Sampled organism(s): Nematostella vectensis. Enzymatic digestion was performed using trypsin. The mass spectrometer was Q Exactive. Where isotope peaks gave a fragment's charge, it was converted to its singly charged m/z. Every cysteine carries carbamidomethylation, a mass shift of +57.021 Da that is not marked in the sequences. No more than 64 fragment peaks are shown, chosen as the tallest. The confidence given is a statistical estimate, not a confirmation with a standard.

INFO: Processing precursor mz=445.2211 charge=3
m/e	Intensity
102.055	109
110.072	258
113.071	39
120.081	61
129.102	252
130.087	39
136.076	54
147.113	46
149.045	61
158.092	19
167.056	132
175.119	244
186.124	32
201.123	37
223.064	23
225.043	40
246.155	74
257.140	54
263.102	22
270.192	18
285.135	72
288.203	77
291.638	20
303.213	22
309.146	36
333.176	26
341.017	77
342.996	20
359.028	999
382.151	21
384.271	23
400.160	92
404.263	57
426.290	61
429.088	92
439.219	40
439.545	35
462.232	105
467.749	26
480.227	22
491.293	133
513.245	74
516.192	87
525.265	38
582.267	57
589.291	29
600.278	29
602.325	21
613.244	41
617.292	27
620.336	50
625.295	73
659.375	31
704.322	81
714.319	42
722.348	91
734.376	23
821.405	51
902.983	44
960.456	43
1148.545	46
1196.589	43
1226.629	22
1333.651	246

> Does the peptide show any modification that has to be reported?
No modifications to list.

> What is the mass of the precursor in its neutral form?
The value is 1332.641 Da, the product of (m/z − 1.00728) and 3.

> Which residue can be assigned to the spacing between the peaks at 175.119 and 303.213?
Difference 128.094, in line with lysine (K) (residue mass 128.095).

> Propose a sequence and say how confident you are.
#1 HFDLSNESTKR (confidence 99%)

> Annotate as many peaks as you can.
m/z 102.06: immonium E
m/z 110.07: immonium H
m/z 120.08: immonium F
m/z 158.09: y1-NH3
m/z 175.12: y1
m/z 257.14: a2
m/z 285.14: b2
m/z 291.64: b5-H2O++
m/z 303.21: y2
m/z 382.15: b3-H2O
m/z 400.16: b3
m/z 404.26: y3
m/z 439.22: parent-H2O+++
m/z 439.55: parent-NH3+++
m/z 467.75: y8++
m/z 491.29: y4
m/z 513.25: b4
m/z 525.27: y9++
m/z 582.27: b5-H2O
m/z 600.28: b5
m/z 602.33: y5-H2O
m/z 620.34: y5
m/z 714.32: b6
m/z 734.38: y6
m/z 821.41: y7
m/z 1196.59: y10
m/z 1333.65: parent

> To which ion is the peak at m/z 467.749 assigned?
m/z 467.749: y8++, the last 8 residues (LSNESTKR), charge 2+.